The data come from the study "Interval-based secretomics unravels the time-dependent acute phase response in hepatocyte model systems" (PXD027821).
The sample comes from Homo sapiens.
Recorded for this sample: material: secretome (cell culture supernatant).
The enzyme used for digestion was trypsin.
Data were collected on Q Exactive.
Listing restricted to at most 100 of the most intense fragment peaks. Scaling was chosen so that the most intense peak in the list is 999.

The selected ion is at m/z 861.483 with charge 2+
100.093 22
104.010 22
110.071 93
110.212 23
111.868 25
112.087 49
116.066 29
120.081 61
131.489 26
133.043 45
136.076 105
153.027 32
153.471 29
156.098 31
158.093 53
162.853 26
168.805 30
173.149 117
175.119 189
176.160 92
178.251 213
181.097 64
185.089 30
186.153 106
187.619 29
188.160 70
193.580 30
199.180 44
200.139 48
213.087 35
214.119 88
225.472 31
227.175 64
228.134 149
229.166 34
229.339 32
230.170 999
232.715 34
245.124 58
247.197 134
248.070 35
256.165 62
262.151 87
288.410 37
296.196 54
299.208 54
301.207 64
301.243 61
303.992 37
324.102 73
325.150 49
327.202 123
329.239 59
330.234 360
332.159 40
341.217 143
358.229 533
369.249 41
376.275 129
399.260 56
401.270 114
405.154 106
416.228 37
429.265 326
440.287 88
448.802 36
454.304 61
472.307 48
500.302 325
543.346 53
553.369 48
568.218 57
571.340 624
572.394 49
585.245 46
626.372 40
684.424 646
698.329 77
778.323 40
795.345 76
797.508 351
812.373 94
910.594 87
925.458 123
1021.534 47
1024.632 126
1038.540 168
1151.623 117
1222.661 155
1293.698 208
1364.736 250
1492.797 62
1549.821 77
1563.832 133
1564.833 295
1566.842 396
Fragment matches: y1 at 175.119, y2 at 262.151, y4 at 585.245, y5 at 698.329, y6 at 812.373, y7 at 925.458, y8 at 1038.540, y9 at 1151.623, y10 at 1222.661, y11 at 1293.698, y12 at 1364.736, b1 at 358.229, b2 at 429.265, b3 at 500.302, b4 at 571.340, b5 at 684.424, b6 at 797.508, b7 at 910.594, b8 at 1024.632, y1-NH3 at 158.093, y2-NH3 at 245.124, y3-NH3 at 405.154, y4-NH3 at 568.218, y6-NH3 at 795.345, a1 at 330.234, a2 at 401.270, a3 at 472.307, a4 at 543.346, internal-II-CO at 199.180, internal-LN-CO at 200.139, internal-AAA at 214.119, internal-II at 227.175, internal-LN at 228.134, internal-C[Carbamidomethyl]S at 248.070, internal-AAI at 256.165, internal-YC[Carbamidomethyl] at 324.102, internal-AAAI at 327.202, internal-ILN at 341.217, internal-AAII at 369.249, internal-IILN at 454.304, imm. R-NH3 at 112.087, imm. C(cam) at 133.043, imm. Y at 136.076, tag ion at 230.170
Proposed peptide: [TMT6plex]-QAAAIILNIYC[Carbamidomethyl]SR
Assignment confidence: 0.99
Calculated mass: 1720.9497 Da; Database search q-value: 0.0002; Protein: Stalled ribosome sensor GCN1 (GCN1, Q92616); Observed mass: 1720.951 Da; Residues whose order the peaks leave open: Y10-C11